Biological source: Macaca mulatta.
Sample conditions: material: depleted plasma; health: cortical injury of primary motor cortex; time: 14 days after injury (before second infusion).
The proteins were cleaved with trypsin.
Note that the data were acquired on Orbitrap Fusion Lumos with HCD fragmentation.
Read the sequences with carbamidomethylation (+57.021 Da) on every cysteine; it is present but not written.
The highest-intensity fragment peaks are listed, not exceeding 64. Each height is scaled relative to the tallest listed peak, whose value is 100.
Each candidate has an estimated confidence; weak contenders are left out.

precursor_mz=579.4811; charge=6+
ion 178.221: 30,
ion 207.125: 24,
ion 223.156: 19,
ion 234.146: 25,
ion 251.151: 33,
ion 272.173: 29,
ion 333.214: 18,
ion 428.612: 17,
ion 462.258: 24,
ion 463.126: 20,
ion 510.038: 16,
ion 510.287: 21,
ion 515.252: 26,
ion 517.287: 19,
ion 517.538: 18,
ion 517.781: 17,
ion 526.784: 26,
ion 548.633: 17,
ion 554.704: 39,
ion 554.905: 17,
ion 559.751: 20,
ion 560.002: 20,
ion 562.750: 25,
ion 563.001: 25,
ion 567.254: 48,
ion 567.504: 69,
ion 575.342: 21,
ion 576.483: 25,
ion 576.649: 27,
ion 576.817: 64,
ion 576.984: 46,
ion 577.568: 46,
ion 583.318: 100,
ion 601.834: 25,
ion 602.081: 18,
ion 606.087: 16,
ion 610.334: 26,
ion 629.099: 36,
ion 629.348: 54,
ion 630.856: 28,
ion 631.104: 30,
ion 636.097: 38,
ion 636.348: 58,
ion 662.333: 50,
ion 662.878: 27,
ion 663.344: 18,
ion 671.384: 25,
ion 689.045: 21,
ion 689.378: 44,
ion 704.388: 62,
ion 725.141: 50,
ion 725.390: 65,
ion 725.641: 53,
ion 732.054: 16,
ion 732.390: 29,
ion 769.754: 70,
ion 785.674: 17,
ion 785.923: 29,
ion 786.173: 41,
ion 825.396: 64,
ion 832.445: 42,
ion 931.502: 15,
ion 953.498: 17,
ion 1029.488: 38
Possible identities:
* SSRPSFYKVILGAHREVHLEPHVQEIEVSK (0.99)
Mods: none | Chemical formula: C156H247N45O45 | Monoisotopic mass: 3470.8423 Da | Mass error: +0.2 ppm | Bonds covered: 15 of 29 | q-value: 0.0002 | Protein match: Plasminogen (PLG, P12545) | Protein positions: 627-656 | Taxon: Macaca mulatta | Measured neutral mass: 3470.843 Da | Residues the ladder does not order: S1-F6, G12-E16, V17-H18, L19-E20, P21-V23, S29-K30
Peak identities: 234.146 [y2], 333.214 [y3], 462.258 [y4], 575.342 [y5], 704.388 [y6], 832.445 [y7], 548.633 [y14^3], 732.054 [y19^3], 662.333 [b6], 825.396 [b7], 953.498 [b8], 526.784 [b9^2], 583.318 [b10^2], 610.334 [b16^3], 689.045 [b18^3], 769.754 [b20^3], 517.781 [b9-H2O^2], 630.856 [b11-H2O^2], 576.483 [prec-H2O^6], 576.649 [prec-NH3^6], 576.817 [prec-NH3^6 M+1], 576.984 [prec-NH3^6 M+2], 689.378 [b18^3 M+1], 732.390 [y19^3 M+1]